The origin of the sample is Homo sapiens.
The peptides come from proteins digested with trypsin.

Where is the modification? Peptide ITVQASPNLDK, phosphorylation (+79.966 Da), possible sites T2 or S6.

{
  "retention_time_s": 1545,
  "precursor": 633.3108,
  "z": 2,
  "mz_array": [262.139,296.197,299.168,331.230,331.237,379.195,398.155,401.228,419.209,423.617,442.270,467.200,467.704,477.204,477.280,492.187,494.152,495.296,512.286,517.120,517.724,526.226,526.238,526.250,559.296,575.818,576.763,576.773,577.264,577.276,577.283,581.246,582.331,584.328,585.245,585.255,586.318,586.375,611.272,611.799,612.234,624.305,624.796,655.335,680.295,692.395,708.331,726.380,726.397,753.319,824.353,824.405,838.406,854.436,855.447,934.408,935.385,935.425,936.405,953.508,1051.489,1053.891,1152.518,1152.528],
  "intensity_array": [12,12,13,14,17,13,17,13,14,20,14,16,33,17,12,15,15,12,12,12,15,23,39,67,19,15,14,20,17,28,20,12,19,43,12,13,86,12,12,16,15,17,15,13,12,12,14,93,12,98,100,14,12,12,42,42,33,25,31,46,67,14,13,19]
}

ITVQAS[Phospho]PNLDK, modified at S6. Checked against y_9++ at 526.250, y_6 at 753.319 and y_7 at 824.353: S6 fits, no fit for T2.

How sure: 99%
What each peak is: {"y_7": 824.353, "y_6": 753.319, "y_7-H3PO4": 726.380, "y_5": 586.318, "y_9++": 526.250, "y_9": 1051.489, "y_9-H3PO4": 953.508, "parent-H3PO4++": 584.328, "y_8-H2O": 934.408, "y_8-H2O++": 467.704, "y_8-NH3": 935.385, "y_10++ isotope": 577.276, "y_10++": 576.773, "y_10": 1152.528, "b_6-H3PO4": 582.331, "parent-H2O++": 624.305, "internal S[Phospho]PNL": 492.187, "y_9-NH3++": 517.724, "parent-NH3++": 624.796, "b_4": 442.270, "y_6-H3PO4": 655.335, "b_6": 680.295, "y_8-H3PO4": 854.436, "b_3-H2O": 296.197, "b_5-H2O": 495.296, "y_2": 262.139}